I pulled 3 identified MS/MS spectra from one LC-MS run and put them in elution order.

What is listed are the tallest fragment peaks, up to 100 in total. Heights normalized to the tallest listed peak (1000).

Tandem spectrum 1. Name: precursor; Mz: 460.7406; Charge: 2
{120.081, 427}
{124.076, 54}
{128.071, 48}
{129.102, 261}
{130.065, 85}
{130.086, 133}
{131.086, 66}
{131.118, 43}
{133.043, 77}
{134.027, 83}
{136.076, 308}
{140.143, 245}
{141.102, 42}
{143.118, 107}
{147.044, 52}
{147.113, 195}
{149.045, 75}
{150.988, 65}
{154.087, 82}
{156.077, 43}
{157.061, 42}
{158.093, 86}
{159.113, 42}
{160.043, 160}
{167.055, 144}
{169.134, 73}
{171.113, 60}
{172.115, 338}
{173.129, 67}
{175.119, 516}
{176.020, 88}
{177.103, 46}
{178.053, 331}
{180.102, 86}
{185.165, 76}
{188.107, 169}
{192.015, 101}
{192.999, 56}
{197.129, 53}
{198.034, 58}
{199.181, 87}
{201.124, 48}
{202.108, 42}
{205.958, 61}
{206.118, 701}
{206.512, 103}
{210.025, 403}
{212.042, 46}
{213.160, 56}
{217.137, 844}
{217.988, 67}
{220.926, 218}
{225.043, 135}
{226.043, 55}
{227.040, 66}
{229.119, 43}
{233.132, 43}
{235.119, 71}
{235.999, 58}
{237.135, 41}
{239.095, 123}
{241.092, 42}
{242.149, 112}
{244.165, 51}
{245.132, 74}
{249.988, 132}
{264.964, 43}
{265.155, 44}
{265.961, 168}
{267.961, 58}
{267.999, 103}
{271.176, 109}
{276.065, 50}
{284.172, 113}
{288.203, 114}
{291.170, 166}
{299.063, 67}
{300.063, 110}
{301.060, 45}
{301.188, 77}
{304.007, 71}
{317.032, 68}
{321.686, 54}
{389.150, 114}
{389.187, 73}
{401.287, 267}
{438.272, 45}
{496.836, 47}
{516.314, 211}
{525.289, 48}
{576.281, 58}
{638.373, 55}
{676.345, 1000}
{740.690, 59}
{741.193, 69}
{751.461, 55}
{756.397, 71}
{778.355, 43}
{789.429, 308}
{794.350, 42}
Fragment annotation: y1 +R 175.119, y2 +L 288.203, y3 +L 401.287, y4 +D 516.314, y5 +C[+57.0215] 676.345, y6 +L 789.429, b2 +ML 245.132, y1-NH3 158.093, y2-NH3 271.176, a2 217.137, internal LC[+57.0215]D 389.150, imm(C(cam)) 133.043
Peptide call: MLC[+57.0215]DLLR
ID confidence: secure, 99%

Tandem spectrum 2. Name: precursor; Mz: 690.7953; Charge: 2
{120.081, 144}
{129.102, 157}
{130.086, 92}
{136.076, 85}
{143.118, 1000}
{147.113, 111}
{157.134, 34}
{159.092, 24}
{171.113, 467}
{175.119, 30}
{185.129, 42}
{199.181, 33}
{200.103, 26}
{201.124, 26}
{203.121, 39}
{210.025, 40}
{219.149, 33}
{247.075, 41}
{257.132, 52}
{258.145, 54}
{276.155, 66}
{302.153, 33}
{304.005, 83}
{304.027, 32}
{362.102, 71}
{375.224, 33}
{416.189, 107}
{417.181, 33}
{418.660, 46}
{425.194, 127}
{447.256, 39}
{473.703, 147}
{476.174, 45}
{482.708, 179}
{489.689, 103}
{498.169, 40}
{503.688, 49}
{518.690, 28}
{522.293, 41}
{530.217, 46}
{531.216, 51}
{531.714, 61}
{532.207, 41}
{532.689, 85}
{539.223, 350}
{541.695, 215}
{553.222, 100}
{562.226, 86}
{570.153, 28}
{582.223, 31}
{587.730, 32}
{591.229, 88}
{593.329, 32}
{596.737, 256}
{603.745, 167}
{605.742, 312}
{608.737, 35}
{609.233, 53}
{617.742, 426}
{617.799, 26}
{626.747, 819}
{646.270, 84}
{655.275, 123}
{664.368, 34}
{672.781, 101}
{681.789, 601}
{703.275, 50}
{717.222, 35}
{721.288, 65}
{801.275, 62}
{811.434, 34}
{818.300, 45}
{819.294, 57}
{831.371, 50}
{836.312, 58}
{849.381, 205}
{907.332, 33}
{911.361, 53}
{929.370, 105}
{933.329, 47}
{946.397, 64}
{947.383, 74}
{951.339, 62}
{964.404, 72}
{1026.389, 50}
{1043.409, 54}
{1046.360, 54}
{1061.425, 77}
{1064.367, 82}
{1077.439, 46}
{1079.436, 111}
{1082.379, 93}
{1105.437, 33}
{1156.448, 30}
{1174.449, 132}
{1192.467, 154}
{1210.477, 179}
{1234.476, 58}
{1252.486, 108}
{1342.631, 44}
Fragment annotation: y1 +K 147.113, y2 +E 276.155, y3 +V 375.224, y4 +F 522.293, y5 +A 593.329, y6 +A 664.368, y7 +F 811.434, y8 +D[+37.9469] 964.404, y8++ 482.708, y9 +D 1079.436, y10 +M 1210.477, y10++ 605.742, y11++ +V 655.275, b2 +AV 171.113, b3 +M 302.153, b4 +D 417.181, b5 +D[+37.9469] 570.153, b6 +F 717.222, b10 1105.437, b11 +E 1234.476, y1-H2O 129.102, y1-NH3 130.086, y2-H2O 258.145, y8-H2O 946.397, y8-NH3 947.383, y8-H2O++ 473.703, y9-H2O 1061.425, y9-H2O++ 531.216, y9-NH3++ 531.714, y10-H2O 1192.467, y10-H2O++ 596.737, y11-H2O++ 646.270, a2 143.118, a10 1077.439, precursor-H2O++ 681.789, internal MD 247.075, imm(F) 120.081
Peptide call: AVMDDFAAFVEK, carrying a calcium ion in place of two protons (+37.947 Da) at an undetermined site
ID confidence: probable, 90%

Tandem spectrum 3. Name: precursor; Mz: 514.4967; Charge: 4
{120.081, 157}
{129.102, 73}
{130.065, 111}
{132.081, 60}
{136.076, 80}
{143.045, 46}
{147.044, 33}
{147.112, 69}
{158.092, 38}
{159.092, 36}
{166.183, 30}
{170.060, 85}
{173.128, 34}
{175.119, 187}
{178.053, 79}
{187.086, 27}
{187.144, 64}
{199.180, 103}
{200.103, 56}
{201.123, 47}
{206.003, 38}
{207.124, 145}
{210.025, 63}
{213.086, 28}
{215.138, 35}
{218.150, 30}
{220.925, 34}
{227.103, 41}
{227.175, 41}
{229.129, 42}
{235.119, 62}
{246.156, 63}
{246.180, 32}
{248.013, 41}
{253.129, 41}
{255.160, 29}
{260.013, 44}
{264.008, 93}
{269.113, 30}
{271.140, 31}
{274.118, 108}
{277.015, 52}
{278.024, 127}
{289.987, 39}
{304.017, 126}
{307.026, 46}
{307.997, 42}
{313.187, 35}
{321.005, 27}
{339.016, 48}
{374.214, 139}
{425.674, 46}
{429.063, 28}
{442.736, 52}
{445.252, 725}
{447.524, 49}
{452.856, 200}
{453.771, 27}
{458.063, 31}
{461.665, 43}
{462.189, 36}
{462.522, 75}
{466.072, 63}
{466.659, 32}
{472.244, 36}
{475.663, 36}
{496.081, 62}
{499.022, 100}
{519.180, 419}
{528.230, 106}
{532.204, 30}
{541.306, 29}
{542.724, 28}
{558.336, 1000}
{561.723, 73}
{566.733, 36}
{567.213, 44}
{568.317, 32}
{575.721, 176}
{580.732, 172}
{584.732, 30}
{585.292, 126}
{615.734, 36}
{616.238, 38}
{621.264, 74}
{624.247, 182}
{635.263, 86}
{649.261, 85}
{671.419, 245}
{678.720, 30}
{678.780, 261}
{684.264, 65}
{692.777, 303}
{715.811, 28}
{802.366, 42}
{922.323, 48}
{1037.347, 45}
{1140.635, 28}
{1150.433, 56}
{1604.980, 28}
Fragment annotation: y1 +R 175.119, y2 +A 246.156, y3 +Q 374.214, y4 +A 445.252, y5 +L 558.336, y6 +I 671.419, b7 922.323, b8 +D 1037.347, b9 +I 1150.433, b11++ +PH 692.777, y1-NH3 158.092, y2-NH3 229.129, y5-NH3 541.306, b11-NH3++ 684.264, internal AQA 271.140, internal LAQ 313.187, imm(W) 159.092
Peptide call: DWPELQDDIPHILAQAR, carrying a calcium ion in place of two protons (+37.947 Da) at an undetermined site
ID confidence: probable, 90%

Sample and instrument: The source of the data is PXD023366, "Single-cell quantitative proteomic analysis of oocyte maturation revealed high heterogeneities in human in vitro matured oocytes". Biological source: Homo sapiens. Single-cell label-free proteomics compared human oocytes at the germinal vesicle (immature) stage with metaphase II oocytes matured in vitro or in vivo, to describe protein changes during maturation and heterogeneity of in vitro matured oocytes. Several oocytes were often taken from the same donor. Single oocytes lysed in RapiGest, reduced with DTT, alkylated with iodoacetamide, digested with trypsin, desalted on StageTips; label-free LC-MS/MS on a Q Exactive HF. The sample: material: oocyte (single cell); time: metaphase II; treatment: in vitro maturation. The digest was prepared with trypsin. Peptides were fragmented with HCD and the spectra were recorded on Q Exactive HF.